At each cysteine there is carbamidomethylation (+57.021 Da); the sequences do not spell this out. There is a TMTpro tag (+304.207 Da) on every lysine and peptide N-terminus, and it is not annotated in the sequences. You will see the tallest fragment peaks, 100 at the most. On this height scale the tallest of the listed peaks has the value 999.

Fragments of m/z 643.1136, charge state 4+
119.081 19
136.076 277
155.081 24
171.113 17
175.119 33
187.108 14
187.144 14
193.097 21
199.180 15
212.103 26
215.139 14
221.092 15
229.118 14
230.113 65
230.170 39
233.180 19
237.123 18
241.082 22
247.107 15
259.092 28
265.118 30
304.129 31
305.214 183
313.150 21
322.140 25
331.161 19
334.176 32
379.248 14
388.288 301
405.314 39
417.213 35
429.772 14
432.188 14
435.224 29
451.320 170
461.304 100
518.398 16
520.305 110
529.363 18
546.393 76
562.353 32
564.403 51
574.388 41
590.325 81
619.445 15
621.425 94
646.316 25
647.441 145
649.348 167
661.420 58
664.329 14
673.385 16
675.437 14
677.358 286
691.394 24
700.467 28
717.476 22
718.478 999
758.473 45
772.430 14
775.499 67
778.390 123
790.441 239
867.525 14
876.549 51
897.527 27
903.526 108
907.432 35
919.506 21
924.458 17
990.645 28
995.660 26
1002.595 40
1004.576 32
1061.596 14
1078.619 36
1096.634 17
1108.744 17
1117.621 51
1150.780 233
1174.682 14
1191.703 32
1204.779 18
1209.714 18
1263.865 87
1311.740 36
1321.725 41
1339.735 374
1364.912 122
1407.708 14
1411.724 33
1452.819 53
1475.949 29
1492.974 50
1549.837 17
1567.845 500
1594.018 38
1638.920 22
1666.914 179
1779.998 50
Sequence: GSAEEEKIDVILSSSQIR (confidence 99%)
Bond coverage: 12 of 17; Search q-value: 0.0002; Measured neutral mass: 2568.425 Da
Fragment assignments: 175.119 y1; 305.214 intact tag; 520.305 b3; 590.325 y5; 649.348 b4; 661.420 internal KID; 673.385 internal EEK-H2O; 675.437 internal EKI; 677.358 y6; 691.394 internal EEK; 772.430 y7-H2O; 778.390 b5; 790.441 y7; 903.526 y8; 907.432 b6; 1002.595 y9; 1117.621 y10; 1311.740 a7; 1321.725 b7-H2O; 1339.735 b7; 1452.819 b8; 1549.837 b9-H2O; 1567.845 b9; 1638.920 a10; 1666.914 b10; 1779.998 b11

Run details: Sample origin: Rattus norvegicus. Sample conditions: material: hippocampus; time: young adult (8 weeks old at start); tmt mix: ethanol gavage and water gavage rats; fraction: 23. The proteins underwent trypsin digestion. Source instrument: Q Exactive HF.